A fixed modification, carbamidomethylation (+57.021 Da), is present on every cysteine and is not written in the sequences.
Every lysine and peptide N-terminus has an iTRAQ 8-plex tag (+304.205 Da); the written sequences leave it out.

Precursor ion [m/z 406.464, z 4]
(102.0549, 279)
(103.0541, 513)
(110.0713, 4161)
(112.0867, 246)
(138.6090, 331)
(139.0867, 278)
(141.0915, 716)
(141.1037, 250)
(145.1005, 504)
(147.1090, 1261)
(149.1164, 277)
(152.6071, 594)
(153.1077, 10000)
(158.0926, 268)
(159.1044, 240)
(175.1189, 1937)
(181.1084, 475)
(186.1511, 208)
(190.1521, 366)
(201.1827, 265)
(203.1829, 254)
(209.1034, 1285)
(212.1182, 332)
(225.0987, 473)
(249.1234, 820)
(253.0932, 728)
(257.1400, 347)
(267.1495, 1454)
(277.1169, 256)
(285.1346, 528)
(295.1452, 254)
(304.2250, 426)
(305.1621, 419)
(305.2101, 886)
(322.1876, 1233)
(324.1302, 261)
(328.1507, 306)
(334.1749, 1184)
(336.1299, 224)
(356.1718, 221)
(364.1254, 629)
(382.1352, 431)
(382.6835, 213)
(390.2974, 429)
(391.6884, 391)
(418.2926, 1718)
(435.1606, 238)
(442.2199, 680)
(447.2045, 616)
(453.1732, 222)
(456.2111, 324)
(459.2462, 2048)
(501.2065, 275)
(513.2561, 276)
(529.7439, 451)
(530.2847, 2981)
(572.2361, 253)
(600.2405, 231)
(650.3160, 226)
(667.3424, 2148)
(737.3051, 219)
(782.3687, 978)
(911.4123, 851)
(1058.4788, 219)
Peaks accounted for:
102.0549: imm(E)
110.0713: imm(H)
112.0867: imm(R-NH3)
158.0926: y1-NH3
175.1189: y1
181.1084: int(HA-CO)
209.1034: int(HA)
225.0987: int(DH-CO)
249.1234: int(FE-CO)
253.0932: int(DH)
257.1400: int(HF-CO)
267.1495: int(FF-CO)
277.1169: int(FE)
285.1346: int(HF)
295.1452: int(FF)
305.1621: y2-NH3
305.2101: cleaved tag
322.1876: y2
324.1302: int(DHA)
334.1749: y5²⁺
356.1718: int(AHF)
364.1254: int(EDH-H2O)
382.1352: int(EDH)
382.6835: y6-H2O²⁺
390.2974: a1
391.6884: y6²⁺
418.2926: b1
442.2199: y3-NH3
447.2045: y7-H2O²⁺
453.1732: int(EDHA)
456.2111: y7²⁺
459.2462: y3
513.2561: y4-NH3
529.7439: y8²⁺
530.2847: y4
650.3160: y5-NH3
667.3424: y5
782.3687: y6
911.4123: y7
1058.4788: y8
ID: IFFEDHAHFR (confidence 99%)
Modified residues: only the fixed ones | Elemental formula: C70[13C]7H107N20[15N]O18 | Cleavages seen: 9 of 9 | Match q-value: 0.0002 | Precursor neutral mass: 1621.827 Da | Order taken from the database: none

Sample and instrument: Source organism: Capra hircus. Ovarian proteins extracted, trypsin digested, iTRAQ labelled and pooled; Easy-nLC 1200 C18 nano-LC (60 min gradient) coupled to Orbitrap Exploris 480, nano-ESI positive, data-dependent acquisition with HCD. Conditions of this sample: strain: Anhui white goat; material: ovary; itraq mix: prepubertal and pubertal ovaries. The digesting enzyme was trypsin.